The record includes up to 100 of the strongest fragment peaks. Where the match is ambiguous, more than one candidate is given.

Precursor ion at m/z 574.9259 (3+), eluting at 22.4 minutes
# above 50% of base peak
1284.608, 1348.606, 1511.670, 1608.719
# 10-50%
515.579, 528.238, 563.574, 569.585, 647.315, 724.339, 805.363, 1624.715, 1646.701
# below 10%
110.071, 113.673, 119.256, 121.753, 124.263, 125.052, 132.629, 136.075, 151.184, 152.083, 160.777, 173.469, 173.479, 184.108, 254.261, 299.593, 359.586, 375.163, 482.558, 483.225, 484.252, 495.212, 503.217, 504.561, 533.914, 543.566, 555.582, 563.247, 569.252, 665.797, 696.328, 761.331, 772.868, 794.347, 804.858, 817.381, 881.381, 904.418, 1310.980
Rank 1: NPYSRHSSM[+15.9949]PRPDY [fairly high, 90%]
PTMs: oxidation on M9
Chemical formula: C73H107N23O24S
Calculated monoisotopic mass: 1721.7580 Da
Mass error: -1.2 ppm
Backbone bonds with an ion: 6 of 13
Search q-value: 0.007
Protein's organism: Homo sapiens
Stretches of unproven order: S4-S7, P10-Y14
Labelled peaks: {"647.315": "y5+", "794.347": "y6+", "881.381": "y7+", "1348.606": "y11+", "1511.670": "y12+", "504.561": "y12+++", "1608.719": "y13+", "804.858": "y13++", "375.163": "b3+", "817.381": "y7-CH4SO+", "904.418": "y8-CH4SO+", "1284.608": "y11-CH4SO+", "665.797": "y11-H2O++", "772.868": "y13-CH4SO++", "184.108": "a2+", "569.252": "precursor-NH3+++", "110.071": "imm. H", "136.075": "imm. Y"}

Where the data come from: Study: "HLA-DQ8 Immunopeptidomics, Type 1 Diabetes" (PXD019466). The material is from Homo sapiens. Cells lysed, HLA-DQ purified with anti-DQ antibody (SPV-L3), peptides eluted with acetic acid, RP-HPLC fractionated, concatenated fractions analysed by nanoLC on Orbitrap Fusion, data-dependent acquisition. Recorded for this sample: material: B lymphoblastoid cells (EBV-transformed), HLA-DQ8 immunopurified peptides; extract: anti-HLA-DQ immunoaffinity, acid elution. Prep note: protease digestion skipped. The instrument used was Orbitrap Fusion.